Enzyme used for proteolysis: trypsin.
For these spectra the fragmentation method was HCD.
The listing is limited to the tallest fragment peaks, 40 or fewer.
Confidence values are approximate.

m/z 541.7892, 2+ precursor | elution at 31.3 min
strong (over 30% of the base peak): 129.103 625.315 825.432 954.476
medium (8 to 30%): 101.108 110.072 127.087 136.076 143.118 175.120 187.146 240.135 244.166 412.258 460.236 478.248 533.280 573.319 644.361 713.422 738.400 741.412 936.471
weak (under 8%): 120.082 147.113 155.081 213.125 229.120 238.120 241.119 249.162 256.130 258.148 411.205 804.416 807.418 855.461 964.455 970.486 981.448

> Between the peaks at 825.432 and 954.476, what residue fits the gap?
Gap 129.044: glutamate (E), residue mass 129.043.

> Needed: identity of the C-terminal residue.
R, arginine.

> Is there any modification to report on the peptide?
No modifications to list.

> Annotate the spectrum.
a1 = 101.108 | imm F = 120.082 | y1 = 175.120 | b2-H2O = 240.135 | b2-NH3 = 241.119 | b2 = 258.148 | y4-H2O = 460.236 | y4 = 478.248 | parent-NH3^2+ = 533.280 | y5 = 625.315 | y6 = 738.400 | y7-H2O = 807.418 | y7 = 825.432 | y8-H2O = 936.471 | y8 = 954.476

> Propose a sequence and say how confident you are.
KESLFTAMR
Posterior probability: 0.99
Other possibilities: none
Likely also present: LDNPAIGPMR (2+, m/z 542.29): b2 = 229.120 | y5 = 573.319 | y6 = 644.361 | y7 = 741.412 | y9 = 970.486